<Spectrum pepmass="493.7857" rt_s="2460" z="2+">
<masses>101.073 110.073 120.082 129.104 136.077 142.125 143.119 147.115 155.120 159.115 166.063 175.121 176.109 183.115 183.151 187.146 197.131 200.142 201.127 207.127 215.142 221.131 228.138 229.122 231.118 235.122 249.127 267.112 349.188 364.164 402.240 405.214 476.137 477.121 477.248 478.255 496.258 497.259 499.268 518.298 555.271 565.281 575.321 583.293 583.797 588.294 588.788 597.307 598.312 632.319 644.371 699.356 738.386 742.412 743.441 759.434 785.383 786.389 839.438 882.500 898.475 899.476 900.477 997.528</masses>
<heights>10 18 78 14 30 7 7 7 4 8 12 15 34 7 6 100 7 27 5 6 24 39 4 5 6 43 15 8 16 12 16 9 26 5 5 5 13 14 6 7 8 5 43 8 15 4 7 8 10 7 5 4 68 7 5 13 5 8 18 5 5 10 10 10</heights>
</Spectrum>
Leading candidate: NIQEEIIK 70%
Assigned peaks: y1-H2O at 129.104 | y1 at 147.115 | a2 at 200.142 | b2 at 228.138 | y6-NH3 at 742.412 | y6 at 759.434

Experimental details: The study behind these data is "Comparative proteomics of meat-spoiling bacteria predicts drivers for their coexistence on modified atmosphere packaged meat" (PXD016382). Experimental condition: material: bacterial cells; medium: meat simulation medium; time: exponential growth phase. The sample was digested using trypsin. The measurements used Q Exactive HF-X as the mass spectrometer and HCD for fragmentation.